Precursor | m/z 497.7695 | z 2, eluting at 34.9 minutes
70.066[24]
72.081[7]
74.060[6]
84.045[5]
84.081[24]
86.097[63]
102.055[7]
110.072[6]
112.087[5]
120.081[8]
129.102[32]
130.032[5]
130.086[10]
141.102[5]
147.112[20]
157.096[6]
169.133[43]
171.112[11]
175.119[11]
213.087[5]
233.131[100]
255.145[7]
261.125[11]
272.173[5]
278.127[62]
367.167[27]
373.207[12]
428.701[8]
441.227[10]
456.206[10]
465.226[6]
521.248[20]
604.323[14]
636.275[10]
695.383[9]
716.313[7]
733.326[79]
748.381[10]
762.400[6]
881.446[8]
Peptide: LGEGKHPEK
Chance of being right: 0.99
Not ruled out: none found
Calculated monoisotopic mass: 993.5243 Da
Precursor mass error: +0.1 ppm
Bond coverage: 5 of 8
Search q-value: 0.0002
Order not fixed by the main ion series: G4-H6, P7-E8
Fragment assignments:
70.066[24] "P immonium"
72.081[7] "n/a"
74.060[6] "n/a"
84.045[5] "E-H2O immonium"
84.081[24] "K-NH3 immonium"
86.097[63] "L/I immonium"
102.055[7] "E immonium"
110.072[6] "H immonium"
112.087[5] "n/a"
120.081[8] "n/a"
129.102[32] "y1-H2O"
130.032[5] "n/a"
130.086[10] "y1-NH3"
141.102[5] "n/a"
147.112[20] "y1"
157.096[6] "n/a"
169.133[43] "n/a"
171.112[11] "b2"
175.119[11] "n/a"
213.087[5] "n/a"
233.131[100] "n/a"
255.145[7] "n/a"
261.125[11] "n/a"
272.173[5] "n/a"
278.127[62] "n/a"
367.167[27] "n/a"
373.207[12] "y3"
428.701[8] "n/a"
441.227[10] "y8++"
456.206[10] "n/a"
465.226[6] "n/a"
521.248[20] "n/a"
604.323[14] "b6-H2O"
636.275[10] "n/a"
695.383[9] "y6"
716.313[7] "n/a"
733.326[79] "n/a"
748.381[10] "n/a"
762.400[6] "n/a"
881.446[8] "y8"

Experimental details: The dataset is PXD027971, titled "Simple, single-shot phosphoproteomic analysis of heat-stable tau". The study covers Macaca mulatta and Rattus norvegicus. Protease for the digest: trypsin. Run on Q Exactive.